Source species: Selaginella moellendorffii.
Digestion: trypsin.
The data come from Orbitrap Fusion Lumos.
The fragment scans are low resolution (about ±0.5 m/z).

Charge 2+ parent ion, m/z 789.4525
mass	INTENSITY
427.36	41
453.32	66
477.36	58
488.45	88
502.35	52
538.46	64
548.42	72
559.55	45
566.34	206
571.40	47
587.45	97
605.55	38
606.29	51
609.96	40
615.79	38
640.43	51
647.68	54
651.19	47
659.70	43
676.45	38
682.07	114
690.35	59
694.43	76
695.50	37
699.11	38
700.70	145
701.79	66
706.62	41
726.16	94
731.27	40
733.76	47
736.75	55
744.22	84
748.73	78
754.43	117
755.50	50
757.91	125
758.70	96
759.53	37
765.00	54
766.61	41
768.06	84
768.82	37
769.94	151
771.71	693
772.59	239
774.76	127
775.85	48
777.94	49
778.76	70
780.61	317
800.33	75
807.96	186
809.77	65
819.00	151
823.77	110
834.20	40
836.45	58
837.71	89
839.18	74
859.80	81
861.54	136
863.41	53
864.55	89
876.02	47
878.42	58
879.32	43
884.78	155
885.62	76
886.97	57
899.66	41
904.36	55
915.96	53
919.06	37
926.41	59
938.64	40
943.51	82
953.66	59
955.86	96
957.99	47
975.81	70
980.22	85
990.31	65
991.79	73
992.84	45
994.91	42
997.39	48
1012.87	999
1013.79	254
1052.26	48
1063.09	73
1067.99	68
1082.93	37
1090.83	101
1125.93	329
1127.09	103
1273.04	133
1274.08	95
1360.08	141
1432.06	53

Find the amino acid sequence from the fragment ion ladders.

The precursor's neutral mass is 1576.890 Da, given m/z 789.4525 and charge 2+.

For the y series, read from the C-terminus and start from water plus a proton (19.018):
y 488.45: +469.43 = an unassigned stretch
y 587.45: +99.00 = V
y 700.70: +113.25 = L/I
y 771.71: +71.01 = A
y 884.78: +113.07 = L/I
y 955.86: +71.08 = A
y 1012.87: +57.01 = G
y 1125.93: +113.06 = L/I
y 1273.04: +147.11 = F
y 1360.08: +87.04 = S
Gap from the last y ion to MH+: 217.82 = a mass that would fit A + F, or A + M(+15.99), or C + D, or M + S

Reading from the N-terminal end, the b series starts at a proton (1.007):
b 453.32: +452.31 = an unassigned stretch
b 566.34: +113.02 = L/I
b 991.79: +425.45 = an unassigned stretch
b 1090.83: +99.04 = V
b 1432.06: +341.23 = an unassigned stretch
Subtracting water and the last b ion from MH+: 127.83 = K/Q

Reading, N- to C-terminus: [217.82]SFLGALALV[341.23](K/Q) (unresolved stretches are given as masses). L is written for L/I.

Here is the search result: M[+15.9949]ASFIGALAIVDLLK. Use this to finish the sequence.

Gap 217.82 -> M[+15.9949]A (218.073)
Gap 341.23 -> DLL (341.195)
Whole peptide: calculated 1576.890 Da, measured 1576.890.

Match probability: 99%
Ion assignments: b4 at 453.32 | y4 at 488.45 | a5 at 538.46 | b5-H2O at 548.42 | b5 at 566.34 | y5 at 587.45 | b6-H2O at 605.55 | b7-H2O at 676.45 | y6 at 700.70 | y6 isotope at 701.79 | y7 at 771.71 | y7 isotope at 772.59 | precursor-H2O++ at 780.61 | y8 at 884.78 | y8 isotope at 885.62 | y9 at 955.86 | b10 at 991.79 | b10 isotope at 992.84 | y10-H2O at 994.91 | y10 at 1012.87 | y10 isotope at 1013.79 | b11 at 1090.83 | y11 at 1125.93 | y11 isotope at 1127.09 | y12 at 1273.04 | y12 isotope at 1274.08 | y13 at 1360.08 | b14 at 1432.06